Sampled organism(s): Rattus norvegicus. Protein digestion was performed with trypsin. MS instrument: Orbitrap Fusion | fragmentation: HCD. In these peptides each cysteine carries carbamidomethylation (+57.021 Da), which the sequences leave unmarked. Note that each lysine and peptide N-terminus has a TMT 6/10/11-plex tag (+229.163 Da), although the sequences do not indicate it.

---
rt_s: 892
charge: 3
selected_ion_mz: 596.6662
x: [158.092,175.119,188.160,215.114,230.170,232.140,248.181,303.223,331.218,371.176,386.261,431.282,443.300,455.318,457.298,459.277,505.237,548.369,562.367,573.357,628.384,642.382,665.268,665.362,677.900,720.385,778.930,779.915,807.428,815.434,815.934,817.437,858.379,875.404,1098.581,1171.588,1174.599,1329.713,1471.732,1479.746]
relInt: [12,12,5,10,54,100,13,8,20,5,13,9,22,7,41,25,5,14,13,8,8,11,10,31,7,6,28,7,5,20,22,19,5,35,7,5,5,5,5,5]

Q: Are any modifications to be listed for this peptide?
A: Modifications to report: none.

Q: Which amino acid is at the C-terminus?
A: Arginine, i.e. R.

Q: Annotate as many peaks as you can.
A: {"y1": 175.119, "y2": 232.140, "y5": 505.237, "y6": 665.268, "y8": 875.404, "y10": 1329.713, "y10++": 665.362, "b1": 331.218, "b2": 459.277, "b4++": 457.298, "b6++": 562.367, "b7++": 642.382, "b8++": 677.900, "b10++": 778.930, "y1-NH3": 158.092, "y2-NH3": 215.114, "y8-NH3": 858.379, "y11-H2O++": 720.385, "a1": 303.223, "a2": 431.282, "int PIC": 371.176, "int PK": 455.318, "intact tag": 230.170}

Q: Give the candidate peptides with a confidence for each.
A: TQPKPICASDGR, confident

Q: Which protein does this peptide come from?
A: SPARC-related modular calcium binding protein 1 (Smoc1, Q6IE50), residues 49 to 60.

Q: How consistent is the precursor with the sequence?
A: The error is +0.1 ppm relative to the theoretical m/z of 596.6661.

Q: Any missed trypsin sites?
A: Zero missed sites.

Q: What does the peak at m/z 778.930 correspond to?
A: m/z 778.930 is due to b10++, that is, the first 10 residues (TQPKPICASD), charge 2+.